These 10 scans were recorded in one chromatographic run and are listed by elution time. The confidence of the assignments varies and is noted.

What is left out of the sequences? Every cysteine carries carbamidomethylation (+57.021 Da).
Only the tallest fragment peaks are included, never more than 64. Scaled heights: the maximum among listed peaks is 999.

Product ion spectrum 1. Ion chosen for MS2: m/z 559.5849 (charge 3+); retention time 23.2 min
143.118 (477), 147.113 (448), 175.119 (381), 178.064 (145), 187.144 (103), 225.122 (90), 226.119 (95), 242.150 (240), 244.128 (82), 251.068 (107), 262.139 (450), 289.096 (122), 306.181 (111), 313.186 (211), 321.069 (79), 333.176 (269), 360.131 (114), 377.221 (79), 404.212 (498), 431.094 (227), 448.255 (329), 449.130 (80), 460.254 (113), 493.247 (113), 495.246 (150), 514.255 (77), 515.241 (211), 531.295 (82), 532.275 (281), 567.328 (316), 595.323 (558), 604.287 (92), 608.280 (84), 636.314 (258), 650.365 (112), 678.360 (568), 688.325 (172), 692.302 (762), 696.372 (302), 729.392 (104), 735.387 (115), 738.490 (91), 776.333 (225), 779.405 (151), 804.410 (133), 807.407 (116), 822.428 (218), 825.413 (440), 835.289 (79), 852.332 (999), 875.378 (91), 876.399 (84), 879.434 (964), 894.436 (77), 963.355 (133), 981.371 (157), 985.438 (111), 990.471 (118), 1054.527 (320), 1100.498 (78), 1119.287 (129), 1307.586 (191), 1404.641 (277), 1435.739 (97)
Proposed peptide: YK(+14.02)AAFTECCQAADK (confidence 80%); else K(+14.02)YAAFTECCQAADK (confidence 5%)
The peaks leave doubt about the order of one residue pair.
Peak identities (best match):
852.332  y7
692.302  y6
678.360  b6-H2O
595.323  b5
404.212  y4
262.139  y2
147.113  y1
825.413  b7
448.255  b4
567.328  a5
696.372  b6
532.275  y5
333.176  y3
515.241  y5-NH3
981.371  y8
963.355  y8-H2O
289.096  internal-CQ
807.407  b7-H2O
360.131  internal-CQA
306.181  b2
985.438  b8
244.128  y2-H2O
321.069  internal-CC
377.221  b3
514.255  y5-H2O

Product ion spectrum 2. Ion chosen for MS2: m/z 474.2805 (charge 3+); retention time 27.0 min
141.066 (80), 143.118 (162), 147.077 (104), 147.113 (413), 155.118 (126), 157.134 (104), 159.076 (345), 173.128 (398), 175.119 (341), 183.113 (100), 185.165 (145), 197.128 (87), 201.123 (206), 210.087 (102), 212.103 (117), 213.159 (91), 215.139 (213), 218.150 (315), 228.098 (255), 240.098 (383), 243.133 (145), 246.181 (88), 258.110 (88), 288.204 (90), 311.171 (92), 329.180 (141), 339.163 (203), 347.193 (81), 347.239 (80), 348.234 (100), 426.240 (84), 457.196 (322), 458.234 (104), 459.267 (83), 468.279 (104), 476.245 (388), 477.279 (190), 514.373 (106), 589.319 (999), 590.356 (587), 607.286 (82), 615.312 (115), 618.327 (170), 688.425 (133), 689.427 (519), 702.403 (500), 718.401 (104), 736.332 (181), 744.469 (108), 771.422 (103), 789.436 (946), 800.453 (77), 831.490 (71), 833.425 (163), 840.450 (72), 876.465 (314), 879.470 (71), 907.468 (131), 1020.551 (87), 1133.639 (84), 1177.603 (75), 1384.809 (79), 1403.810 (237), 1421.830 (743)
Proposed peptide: RYQK(+14.02)STELLIR (confidence 35%)
Peak identities:
175.119  y1
907.468  b7
744.469  y6
514.373  y4
468.279  p-H2O+++
288.204  y2
1020.551  b8
1133.639  b9
831.490  y7
879.470  a7

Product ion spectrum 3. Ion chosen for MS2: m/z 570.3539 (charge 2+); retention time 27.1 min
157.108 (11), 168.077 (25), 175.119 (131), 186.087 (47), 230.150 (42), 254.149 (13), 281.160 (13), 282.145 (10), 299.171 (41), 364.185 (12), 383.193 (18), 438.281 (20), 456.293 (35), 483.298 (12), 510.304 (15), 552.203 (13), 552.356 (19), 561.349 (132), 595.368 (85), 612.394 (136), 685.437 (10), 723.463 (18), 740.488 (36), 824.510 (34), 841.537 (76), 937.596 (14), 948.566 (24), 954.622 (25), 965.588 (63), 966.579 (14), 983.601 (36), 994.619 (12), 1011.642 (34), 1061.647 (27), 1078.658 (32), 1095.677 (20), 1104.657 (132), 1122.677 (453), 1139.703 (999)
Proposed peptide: QGITKPAIRR (confidence 99%)
Elemental formula: C49H90N18O13 | Intensity explained: 70% | Species: Homo sapiens
Peak identities:
1139.703  p
612.394  y5
561.349  p-H2O++
175.119  y1
595.368  y5-NH3
841.537  y7
965.588  b9
186.087  b2
299.171  b3
740.488  y6
824.510  y7-NH3
1011.642  y9
954.622  y8
168.077  b2-H2O
948.566  b9-NH3
438.281  internal-PAIR
383.193  b4-NH3
723.463  y6-NH3
510.304  b5-H2O
937.596  y8-NH3
281.160  b3-H2O
994.619  y9-NH3
483.298  b9++
157.108  y1-H2O
282.145  b3-NH3

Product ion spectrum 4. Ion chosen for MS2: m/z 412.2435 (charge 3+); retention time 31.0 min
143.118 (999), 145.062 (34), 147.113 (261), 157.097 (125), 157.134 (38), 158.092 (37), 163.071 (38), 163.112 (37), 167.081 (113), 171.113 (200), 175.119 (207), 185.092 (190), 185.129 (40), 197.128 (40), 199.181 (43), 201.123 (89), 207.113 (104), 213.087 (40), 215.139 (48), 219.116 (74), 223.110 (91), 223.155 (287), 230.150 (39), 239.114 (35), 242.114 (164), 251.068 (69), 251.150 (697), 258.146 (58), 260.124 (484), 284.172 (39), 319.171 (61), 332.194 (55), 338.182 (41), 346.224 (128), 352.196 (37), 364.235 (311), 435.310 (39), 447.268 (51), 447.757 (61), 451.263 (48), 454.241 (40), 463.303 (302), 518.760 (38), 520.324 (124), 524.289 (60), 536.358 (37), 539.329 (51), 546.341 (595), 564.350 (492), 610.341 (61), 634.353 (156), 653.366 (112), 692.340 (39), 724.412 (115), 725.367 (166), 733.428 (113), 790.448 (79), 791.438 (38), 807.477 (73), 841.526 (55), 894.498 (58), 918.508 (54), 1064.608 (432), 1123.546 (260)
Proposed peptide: unidentified

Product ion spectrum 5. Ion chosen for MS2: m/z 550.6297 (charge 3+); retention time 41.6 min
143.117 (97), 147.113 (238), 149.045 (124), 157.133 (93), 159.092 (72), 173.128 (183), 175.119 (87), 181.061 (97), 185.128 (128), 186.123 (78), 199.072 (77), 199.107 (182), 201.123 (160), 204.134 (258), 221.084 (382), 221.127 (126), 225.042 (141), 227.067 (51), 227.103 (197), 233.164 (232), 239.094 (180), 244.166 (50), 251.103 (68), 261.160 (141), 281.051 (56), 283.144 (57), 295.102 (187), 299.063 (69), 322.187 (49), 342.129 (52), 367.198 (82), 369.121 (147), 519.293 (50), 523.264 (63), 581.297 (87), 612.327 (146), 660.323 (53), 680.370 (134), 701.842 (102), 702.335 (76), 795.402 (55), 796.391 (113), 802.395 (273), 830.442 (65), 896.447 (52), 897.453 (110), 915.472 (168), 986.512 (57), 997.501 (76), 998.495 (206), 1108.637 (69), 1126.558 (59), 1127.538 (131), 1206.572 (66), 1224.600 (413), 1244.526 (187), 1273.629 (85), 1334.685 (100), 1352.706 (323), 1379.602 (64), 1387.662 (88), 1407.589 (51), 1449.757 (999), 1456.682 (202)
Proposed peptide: LSPEDYTLK(+14.02)VSQAGK (confidence 35%)
Peak identities:
1449.757  y13
1352.706  y12
204.134  y2
147.113  y1
173.128  a2
201.123  b2
1334.685  y12-H2O
186.123  y2-H2O
1108.637  y10
342.129  internal-PED

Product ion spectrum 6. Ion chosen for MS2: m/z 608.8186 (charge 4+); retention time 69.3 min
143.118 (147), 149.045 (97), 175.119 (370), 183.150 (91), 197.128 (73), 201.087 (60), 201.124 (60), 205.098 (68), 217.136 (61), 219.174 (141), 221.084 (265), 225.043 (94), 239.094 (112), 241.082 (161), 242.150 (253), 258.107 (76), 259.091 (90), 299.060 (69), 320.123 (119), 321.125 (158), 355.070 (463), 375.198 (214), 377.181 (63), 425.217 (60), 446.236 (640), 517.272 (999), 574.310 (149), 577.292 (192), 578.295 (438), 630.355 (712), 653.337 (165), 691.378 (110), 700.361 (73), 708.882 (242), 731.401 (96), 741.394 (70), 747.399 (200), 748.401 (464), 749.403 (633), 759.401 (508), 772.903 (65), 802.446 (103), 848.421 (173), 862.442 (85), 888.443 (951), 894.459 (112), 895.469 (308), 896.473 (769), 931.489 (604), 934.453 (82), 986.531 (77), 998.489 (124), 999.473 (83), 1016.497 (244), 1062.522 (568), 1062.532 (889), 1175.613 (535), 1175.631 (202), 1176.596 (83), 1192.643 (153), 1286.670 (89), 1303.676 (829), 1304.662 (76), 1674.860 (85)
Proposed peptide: K(+14.02)LKSMEAEMIQLQEELAAAER (confidence 85%)
Elemental formula: C103H178N28O35S2 | Intensity explained: 54% | Species: Homo sapiens
Peak identities:
517.272  y5
888.443  y8
1062.532  b9
1303.676  b11
630.355  y6
446.236  y4
931.489  b8
1175.613  b10
759.401  y7
175.119  y1
242.150  internal-IQ
1016.497  y9
708.882  b12++
375.198  y3
241.082  internal-EE-H2O
998.489  y9-H2O
802.446  b7
259.091  internal-EE
999.473  y9-NH3
258.107  internal-QE
700.361  b12-NH3++
741.394  y7-H2O
201.087  internal-EA

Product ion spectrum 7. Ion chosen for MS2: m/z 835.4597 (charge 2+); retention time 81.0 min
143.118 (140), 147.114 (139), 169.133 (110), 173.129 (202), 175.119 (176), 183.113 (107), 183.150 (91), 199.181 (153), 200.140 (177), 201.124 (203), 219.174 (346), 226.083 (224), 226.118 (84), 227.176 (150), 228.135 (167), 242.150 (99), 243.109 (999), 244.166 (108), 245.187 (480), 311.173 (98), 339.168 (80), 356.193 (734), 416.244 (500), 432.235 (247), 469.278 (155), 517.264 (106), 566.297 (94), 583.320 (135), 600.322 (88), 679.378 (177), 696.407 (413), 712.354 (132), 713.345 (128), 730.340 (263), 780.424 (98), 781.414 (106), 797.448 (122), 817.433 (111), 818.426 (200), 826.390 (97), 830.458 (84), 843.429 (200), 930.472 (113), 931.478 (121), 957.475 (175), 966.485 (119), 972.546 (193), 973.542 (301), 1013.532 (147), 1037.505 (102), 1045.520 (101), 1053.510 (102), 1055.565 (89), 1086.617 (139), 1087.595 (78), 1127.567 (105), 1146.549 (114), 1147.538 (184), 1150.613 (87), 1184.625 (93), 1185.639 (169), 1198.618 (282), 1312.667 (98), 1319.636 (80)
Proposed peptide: NQILNLTTDNANILL (confidence 99%)
Elemental formula: C72H124N20O25 | Intensity explained: 46% | Species: Homo sapiens
Peak identities:
243.109  b2
356.193  b3
245.187  y2
696.407  b6
1198.618  b11
226.083  b2-NH3
200.140  internal-LN-CO
679.378  b6-NH3
957.475  y9-NH3
228.135  internal-LN
469.278  b4
227.176  y2-H2O
1013.532  b9
583.320  b5
797.448  b7
1127.567  b10
242.150  internal-QI
1312.667  b12
780.424  b7-NH3
566.297  b5-NH3
1184.625  y11-NH3
339.168  b3-NH3
1087.595  y10

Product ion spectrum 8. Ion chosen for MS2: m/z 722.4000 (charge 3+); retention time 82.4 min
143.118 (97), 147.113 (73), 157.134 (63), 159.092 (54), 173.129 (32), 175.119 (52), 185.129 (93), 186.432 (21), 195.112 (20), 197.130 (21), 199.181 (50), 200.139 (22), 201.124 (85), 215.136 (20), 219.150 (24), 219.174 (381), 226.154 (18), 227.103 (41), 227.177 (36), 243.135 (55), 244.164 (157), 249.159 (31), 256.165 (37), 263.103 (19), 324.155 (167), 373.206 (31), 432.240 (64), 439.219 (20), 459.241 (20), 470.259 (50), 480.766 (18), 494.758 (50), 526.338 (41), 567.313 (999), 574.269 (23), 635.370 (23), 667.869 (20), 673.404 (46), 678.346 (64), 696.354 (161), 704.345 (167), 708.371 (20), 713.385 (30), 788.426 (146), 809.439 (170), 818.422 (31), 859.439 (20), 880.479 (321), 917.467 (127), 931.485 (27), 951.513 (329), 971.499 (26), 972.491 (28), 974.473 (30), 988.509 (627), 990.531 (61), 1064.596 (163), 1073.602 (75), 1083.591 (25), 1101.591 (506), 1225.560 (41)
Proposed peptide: GLK(+14.02)NVFDEAILAALEPPEPK (confidence 60%)
Peak identities:
567.313  y5
988.509  b9
1101.591  b10
951.513  y9
880.479  y8
809.439  y7
324.155  internal-EPP
1064.596  y10
696.354  y6
244.164  y2
788.426  b7
917.467  b8
143.118  a2
185.129  internal-AI
1073.602  a10
147.113  y1
678.346  y6-H2O
157.134  internal-AI-CO
243.135  internal-LE
494.758  b9++
470.259  y4
199.181  internal-IL-CO
673.404  b6
526.338  b5
227.103  internal-EP
256.165  internal-LAA
227.177  internal-IL
373.206  y3
1083.591  b10-H2O
459.241  b8++
215.136  internal-LE-CO
195.112  internal-PP
263.103  internal-FD
226.154  y2-H2O

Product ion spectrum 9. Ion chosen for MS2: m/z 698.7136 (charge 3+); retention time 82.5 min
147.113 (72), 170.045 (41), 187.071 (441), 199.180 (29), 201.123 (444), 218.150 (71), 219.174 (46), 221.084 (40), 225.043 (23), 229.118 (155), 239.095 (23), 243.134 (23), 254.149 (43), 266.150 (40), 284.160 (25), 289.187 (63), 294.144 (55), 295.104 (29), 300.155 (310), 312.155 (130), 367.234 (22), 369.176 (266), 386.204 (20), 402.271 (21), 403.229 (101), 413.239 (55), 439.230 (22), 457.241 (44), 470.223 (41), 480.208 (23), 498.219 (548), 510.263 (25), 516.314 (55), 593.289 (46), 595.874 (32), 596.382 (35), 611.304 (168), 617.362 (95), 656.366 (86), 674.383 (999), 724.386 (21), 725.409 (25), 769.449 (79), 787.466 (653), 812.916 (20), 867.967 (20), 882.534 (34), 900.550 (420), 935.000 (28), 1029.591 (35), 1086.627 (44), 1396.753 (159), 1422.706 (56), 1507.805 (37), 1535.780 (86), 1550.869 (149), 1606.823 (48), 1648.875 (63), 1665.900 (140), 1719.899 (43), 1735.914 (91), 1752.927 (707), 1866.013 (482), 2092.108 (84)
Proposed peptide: DIISDTSGDFRK(+14.02)LMVALAK (confidence 75%); else DIISDTSGDFR(+14.02)KLMVALAK (confidence 10%)
The site of the modification is ambiguous.
Peak identities (best match):
1752.927  y16
1866.013  y17
201.123  a2
229.118  b2
1550.869  y14
1665.900  y15
1735.914  y16-NH3
147.113  y1
218.150  y2
1648.875  y15-NH3
595.874  y10++
725.409  y13++
402.271  y4
867.967  y16-H2O++

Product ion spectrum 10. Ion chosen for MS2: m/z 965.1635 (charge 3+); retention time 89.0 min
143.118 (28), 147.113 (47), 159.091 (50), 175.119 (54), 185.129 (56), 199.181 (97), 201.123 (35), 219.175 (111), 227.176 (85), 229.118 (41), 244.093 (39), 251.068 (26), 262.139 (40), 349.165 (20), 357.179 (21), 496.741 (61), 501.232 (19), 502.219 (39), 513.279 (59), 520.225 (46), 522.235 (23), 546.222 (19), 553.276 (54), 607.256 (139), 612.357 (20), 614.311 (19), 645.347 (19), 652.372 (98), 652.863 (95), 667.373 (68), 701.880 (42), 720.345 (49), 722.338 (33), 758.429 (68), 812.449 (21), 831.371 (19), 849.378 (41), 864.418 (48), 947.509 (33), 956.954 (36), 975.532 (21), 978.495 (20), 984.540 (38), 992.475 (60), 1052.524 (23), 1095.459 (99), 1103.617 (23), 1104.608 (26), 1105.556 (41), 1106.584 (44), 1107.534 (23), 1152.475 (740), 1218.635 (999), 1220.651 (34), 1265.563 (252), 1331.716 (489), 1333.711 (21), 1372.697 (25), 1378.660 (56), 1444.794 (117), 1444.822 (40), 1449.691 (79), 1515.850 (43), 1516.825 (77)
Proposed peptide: no peptide assigned

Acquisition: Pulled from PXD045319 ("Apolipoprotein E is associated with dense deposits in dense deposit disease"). Source organism: Homo sapiens. FFPE kidney sections; glomeruli laser-microdissected, heat-extracted in Tris/zwittergent, reduced (TCEP), alkylated, trypsin/LysC digested; nanoLC C18 80-min gradient, DDA on Orbitrap Exploris 480 or Q Exactive HF. Cleaved with trypsin.